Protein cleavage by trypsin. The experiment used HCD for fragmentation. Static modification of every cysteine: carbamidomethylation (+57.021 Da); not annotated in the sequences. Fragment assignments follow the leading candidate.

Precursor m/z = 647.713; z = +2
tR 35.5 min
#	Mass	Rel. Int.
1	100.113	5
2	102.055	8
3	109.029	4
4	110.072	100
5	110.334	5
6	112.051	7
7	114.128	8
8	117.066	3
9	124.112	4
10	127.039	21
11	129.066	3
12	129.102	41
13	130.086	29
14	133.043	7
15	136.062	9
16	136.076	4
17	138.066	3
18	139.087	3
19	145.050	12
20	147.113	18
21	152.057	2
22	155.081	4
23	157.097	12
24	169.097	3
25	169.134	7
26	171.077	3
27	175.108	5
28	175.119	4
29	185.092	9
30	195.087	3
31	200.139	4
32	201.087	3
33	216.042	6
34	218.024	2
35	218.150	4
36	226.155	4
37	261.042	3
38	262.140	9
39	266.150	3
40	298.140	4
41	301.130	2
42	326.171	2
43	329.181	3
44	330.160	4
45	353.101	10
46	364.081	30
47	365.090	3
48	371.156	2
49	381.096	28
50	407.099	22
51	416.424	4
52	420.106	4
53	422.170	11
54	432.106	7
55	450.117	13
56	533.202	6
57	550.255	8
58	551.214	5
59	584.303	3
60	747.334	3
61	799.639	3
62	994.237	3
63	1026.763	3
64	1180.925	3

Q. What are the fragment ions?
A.
* 147.113 = y1 +K
* 262.140 = y2 +D
* 422.170 = y3 +C
* 551.214 = y4 +E
* 747.334 = y6 +PV
* 381.096 = b2 +HY[Phospho]
* 129.102 = y1-H2O
* 130.086 = y1-NH3
* 533.202 = y4-H2O
* 450.117 = b3-H3PO4
* 353.101 = a2
* 326.171 = int. PVE
* 102.055 = immonium E
* 110.072 = immonium H
* 133.043 = immonium C(cam)
* 136.076 = immonium Y
* 216.042 = immonium Y(ph)

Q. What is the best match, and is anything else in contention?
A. HY[Phospho]S[Phospho]PVECDK
Confidence: very strong

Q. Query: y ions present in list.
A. y1, y2, y3, y4 and y6.

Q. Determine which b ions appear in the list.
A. b2.

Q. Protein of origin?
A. Disks large homolog 2 (Dlg2, Q91XM9), residues 363 to 371.